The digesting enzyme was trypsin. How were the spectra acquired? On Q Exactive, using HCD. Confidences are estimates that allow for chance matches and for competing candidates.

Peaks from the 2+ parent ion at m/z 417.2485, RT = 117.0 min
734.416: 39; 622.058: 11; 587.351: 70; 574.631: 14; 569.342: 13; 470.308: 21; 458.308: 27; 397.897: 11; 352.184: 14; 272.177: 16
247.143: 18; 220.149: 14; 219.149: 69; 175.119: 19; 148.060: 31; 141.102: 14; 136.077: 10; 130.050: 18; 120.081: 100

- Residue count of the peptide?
  The peptide is 7 residues long.

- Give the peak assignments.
  120.08: imm(F) | 175.12: y1 | 219.15: a2 | 247.14: b2 | 458.31: y4 | 569.34: y5-H2O | 587.35: y5 | 734.42: y6

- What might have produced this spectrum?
  VFEGILR (confident, 98%)